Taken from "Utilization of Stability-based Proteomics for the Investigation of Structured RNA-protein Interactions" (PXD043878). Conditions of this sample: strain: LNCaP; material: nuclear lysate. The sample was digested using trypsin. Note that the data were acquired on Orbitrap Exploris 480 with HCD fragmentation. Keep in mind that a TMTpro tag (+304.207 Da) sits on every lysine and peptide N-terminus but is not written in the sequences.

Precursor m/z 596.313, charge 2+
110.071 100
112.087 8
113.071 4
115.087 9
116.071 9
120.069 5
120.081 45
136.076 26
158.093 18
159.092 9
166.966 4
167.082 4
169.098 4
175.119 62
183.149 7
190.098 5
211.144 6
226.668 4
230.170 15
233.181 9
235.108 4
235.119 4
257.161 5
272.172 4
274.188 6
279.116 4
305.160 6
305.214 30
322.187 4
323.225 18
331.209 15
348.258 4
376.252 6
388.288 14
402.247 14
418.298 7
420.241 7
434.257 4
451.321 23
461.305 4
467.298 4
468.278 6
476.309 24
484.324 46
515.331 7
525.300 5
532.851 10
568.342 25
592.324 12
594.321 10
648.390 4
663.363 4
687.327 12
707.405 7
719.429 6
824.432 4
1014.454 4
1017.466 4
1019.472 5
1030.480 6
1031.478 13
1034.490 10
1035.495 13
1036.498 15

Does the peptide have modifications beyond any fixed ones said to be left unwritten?
None.

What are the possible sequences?
AESFMFR 0.98

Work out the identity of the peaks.
m/z 175.119: y1
m/z 120.081: imm(F)
m/z 305.214: tag ion
m/z 158.093: y1-NH3
m/z 592.324: b3
m/z 687.327: y5
m/z 112.087: imm(R-NH3)
m/z 376.252: b1
m/z 305.160: y2-NH3
m/z 348.258: a1
m/z 322.187: y2

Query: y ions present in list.
y1, y2 and y5.

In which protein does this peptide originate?
S-methyl-5'-thioadenosine phosphorylase (MTAP, Q13126), residues 181 to 187.

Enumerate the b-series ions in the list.
b1 and b3.